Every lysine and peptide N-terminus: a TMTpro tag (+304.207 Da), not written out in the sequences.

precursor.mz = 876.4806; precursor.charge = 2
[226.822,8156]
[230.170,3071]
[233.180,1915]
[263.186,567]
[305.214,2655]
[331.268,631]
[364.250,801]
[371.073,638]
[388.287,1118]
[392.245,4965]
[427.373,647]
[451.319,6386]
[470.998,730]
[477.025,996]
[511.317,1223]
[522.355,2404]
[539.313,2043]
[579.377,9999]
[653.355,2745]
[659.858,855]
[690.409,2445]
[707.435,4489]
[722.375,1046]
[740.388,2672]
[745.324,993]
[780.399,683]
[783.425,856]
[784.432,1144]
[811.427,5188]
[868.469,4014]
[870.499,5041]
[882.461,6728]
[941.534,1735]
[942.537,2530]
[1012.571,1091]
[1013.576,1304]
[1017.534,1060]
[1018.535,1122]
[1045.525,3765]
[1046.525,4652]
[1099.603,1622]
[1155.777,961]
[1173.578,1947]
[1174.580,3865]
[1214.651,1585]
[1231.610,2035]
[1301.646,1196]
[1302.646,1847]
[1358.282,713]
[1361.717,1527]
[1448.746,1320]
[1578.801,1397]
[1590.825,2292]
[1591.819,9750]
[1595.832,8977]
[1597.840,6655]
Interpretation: SFNSAAYQGAK
Estimated probability: 99%
Modifications: only the fixed ones | Molecular formula: C66[13C]14H124N16[15N]4O23 | Bonds covered: 10 of 10 | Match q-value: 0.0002 | Source protein: BMP family ABC transporter substrate-binding protein (B9G79_16100, A0A1Z3NBX7)
Peak annotations: y1+ at 451.32, y2+ at 522.36, y3+ at 579.38, y4+ at 707.44, y5+ at 870.50, y6+ at 941.53, y7+ at 1012.57, y8+ at 1099.60, b1+ at 392.25, b2+ at 539.31, b3+ at 653.36, b4+ at 740.39, b5+ at 811.43, b6+ at 882.46, b7+ at 1045.53, b8+ at 1173.58, b10+ at 1301.65, y4-NH3+ at 690.41, b4-H2O+ at 722.38, a1+ at 364.25, a2+ at 511.32, a5+ at 783.43, a7+ at 1017.53, intact tag at 305.21, y7+ isotope at 1013.58, a7+ isotope at 1018.54, b7+ isotope at 1046.53, b10+ isotope at 1302.65

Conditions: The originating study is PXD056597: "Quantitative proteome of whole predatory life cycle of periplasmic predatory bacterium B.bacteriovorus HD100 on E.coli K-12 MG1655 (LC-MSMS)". Species: Bdellovibrio bacteriovorus HD100. Sample conditions: strain: HD100 and K-12 MG1655; material: cell pellet; genotype: wild type; medium: Ca/HEPES buffer. Proteins were subjected to digestion with trypsin. Instrument: Orbitrap Fusion Lumos.